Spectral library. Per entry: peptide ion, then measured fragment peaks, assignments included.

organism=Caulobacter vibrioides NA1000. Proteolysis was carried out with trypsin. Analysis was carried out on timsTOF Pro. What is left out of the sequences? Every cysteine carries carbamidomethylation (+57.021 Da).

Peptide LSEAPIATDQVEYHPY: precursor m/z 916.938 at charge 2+
189.099 12
278.113 14
301.131 11
318.129 18
373.191 16
383.190 12 b(4)-H2O
395.264 13
401.200 19 b(4)
401.214 13
416.186 22 y(3)
430.163 12
440.211 13
480.243 14 b(5)-H2O
498.256 34 b(5)
530.323 11
569.303 17
572.330 10
577.276 13
591.713 10
592.310 14
593.331 17 b(6)-H2O
611.340 21 b(6)
612.339 33
618.766 13
618.798 11
664.369 19 b(7)-H2O
666.384 11
682.374 19 b(7)
699.700 9
704.698 10
707.370 13
707.833 19 y(12)-H2O++
709.671 13
710.308 16
717.334 65
718.358 16
731.313 10
742.472 11
752.360 17 y(13)++
752.854 44
755.434 9
756.409 11
756.905 13
764.750 18
770.466 22
774.405 24
778.367 17
788.744 12
807.362 9 y(6)
826.446 10
856.320 14
860.894 9
885.511 10
908.436 15 parent-NH3++
936.435 15
1050.461 14 y(8)
1125.576 12 b(11)
1127.601 10
1151.504 73 y(9)
1222.536 86 y(10)
1224.565 15
1336.603 13
1432.675 98 y(12)
1833.879 100
Estimated confidence: 99%

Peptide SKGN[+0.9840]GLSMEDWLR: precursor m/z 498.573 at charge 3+
198.126 11 b(2)-H2O
201.124 18 LS internal
240.131 13
279.146 16
284.085 9
301.145 9
313.161 14
314.095 8
314.154 7 b(7)-H2O++
322.462 7
329.958 12
330.145 8
342.175 9
356.164 11
357.180 9
358.166 11
365.125 15
365.355 9
381.133 6
388.188 14 b(4)
395.120 9
400.232 7
402.202 9
410.655 8
413.133 9
425.701 12
432.593 12
433.397 7
445.205 22 b(5)
445.793 9
449.247 8
471.258 11
474.277 49
474.281 53 y(3)
477.251 8
523.241 9
540.285 9 b(6)-H2O
544.186 8
558.289 48 b(6)
585.818 9
589.272 8
589.307 45 y(4)
593.211 11
599.312 8
600.319 23
619.257 8
622.283 8
627.309 65 b(7)-H2O
628.289 7 b(7)-NH3
629.246 11
645.311 19
645.327 19 b(7)
646.314 25
697.118 8
717.322 7
718.350 100 y(5)
718.382 11
740.330 14
748.355 9
758.351 10 b(8)-H2O
776.351 20 b(8)
849.391 32 y(6)
877.387 9
918.435 15
Estimated confidence: 95%

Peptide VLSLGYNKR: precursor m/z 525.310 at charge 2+
213.159 2 b(2)
282.180 3 b(3)-H2O
300.191 4 b(3)
385.281 1
400.232 2 y(3)-NH3
410.227 1 y(7)-H2O++
417.255 3 y(3)
580.319 7 y(4)
620.313 3 y(5)-NH3
637.305 1
637.340 55 y(5)
733.398 1 y(6)-NH3
750.424 24 y(6)
785.409 1
802.396 1
819.433 5
837.458 100 y(7)
847.441 2
932.526 5 y(8)-H2O
933.518 1 y(8)-NH3
950.541 29 y(8)
960.520 1
1031.598 4
1049.612 30 parent
Estimated confidence: 99%